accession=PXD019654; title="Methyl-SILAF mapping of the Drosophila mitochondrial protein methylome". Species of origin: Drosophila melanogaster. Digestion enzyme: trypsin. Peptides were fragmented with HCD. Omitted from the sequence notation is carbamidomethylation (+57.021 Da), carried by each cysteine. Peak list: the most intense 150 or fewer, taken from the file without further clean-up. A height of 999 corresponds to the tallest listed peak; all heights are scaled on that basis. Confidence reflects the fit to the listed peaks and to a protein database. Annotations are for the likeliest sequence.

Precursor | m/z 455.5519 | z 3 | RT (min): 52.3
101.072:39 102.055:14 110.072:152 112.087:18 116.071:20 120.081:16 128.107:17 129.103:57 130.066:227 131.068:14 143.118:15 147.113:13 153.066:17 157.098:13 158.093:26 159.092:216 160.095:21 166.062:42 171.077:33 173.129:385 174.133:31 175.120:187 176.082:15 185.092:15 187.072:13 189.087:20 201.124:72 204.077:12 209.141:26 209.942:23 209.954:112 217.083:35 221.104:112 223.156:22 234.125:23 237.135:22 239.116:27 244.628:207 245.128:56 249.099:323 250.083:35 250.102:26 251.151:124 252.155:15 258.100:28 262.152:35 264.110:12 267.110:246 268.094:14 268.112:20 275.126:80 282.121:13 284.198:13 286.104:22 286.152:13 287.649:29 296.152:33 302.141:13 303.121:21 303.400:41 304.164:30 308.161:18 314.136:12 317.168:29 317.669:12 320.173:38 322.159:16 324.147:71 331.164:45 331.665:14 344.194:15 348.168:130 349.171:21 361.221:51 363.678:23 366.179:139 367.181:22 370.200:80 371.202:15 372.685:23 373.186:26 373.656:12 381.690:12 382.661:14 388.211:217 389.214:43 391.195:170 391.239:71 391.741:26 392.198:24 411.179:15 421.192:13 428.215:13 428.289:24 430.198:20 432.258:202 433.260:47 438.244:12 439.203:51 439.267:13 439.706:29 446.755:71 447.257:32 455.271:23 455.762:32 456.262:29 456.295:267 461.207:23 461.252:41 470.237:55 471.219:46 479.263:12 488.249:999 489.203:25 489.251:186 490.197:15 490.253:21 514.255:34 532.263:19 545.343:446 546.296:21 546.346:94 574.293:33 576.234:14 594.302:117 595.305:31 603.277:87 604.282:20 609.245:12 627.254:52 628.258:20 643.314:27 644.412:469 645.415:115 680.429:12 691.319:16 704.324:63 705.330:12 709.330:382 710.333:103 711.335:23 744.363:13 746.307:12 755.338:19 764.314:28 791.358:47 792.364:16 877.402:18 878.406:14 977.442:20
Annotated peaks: y1 +R (175.12) | y2 +E (304.16) | y3 +S (391.20) | y4 +P (488.25) | y4²⁺ (244.63) | y5 +D (603.28) | y5²⁺ (302.14) | y6 +T (704.32) | y7 +S (791.36) | y8 +W (977.44) | b2 +LH (251.15) | b3 +H (388.21) | b4 +W (574.29) | b4²⁺ (287.65) | b5²⁺ +S (331.16) | b6²⁺ +T (381.69) | b7 +D (877.40) | b7²⁺ (439.20) | y1-NH3 (158.09) | y2-H2O (286.15) | y3-H2O (373.19) | y4-H2O (470.24) | y4-NH3 (471.22) | b3-H2O (370.20) | b5-H2O (643.31) | b5-H2O²⁺ (322.16) | b6-H2O (744.36) | b6-H2O²⁺ (372.69) | b7-H2O²⁺ (430.20) | a2 (223.16) | a4 (546.30) | internal TDP (314.14) | internal HWS (411.18) | internal HHW (461.21) | internal WSTD (490.20) | imm E (102.06) | imm H (110.07) | imm R-NH3 (112.09) | imm W (159.09) | imm W iso1 (160.10) | y4²⁺ iso1 (245.13) | b2 iso1 (252.16) | b5²⁺ iso1 (331.67) | b3-H2O iso1 (371.20) | b3 iso1 (389.21) | y3 iso1 (392.20) | b7²⁺ iso1 (439.71) | y4 iso1 (489.25) | y4 iso2 (490.25) | y5 iso1 (604.28) | y6 iso1 (705.33) | y7 iso1 (792.36) | b7 iso1 (878.41)
Match: LHHWSTDPSER
Confidence: 99%
Modifications: none
Formula: C59H85N19O19
Share of listed intensity explained: 38%
Backbone bonds with an ion: 9 of 10
Source protein: Large ribosomal subunit protein bL9m (mRpL9, Q9VF89)
Residues: 213-223
Measured neutral mass: 1363.634 Da
Residues whose order the peaks leave open: L1-H2
Further peaks fit a co-eluting peptide: EHVLAVSR, 2+, precursor 455.76. Ions: y2 (262.15) | b2 (267.11) | y3 (361.22) | b3 (366.18) | y4 (432.26) | b4 (479.26) | y5 (545.34) | y6 (644.41)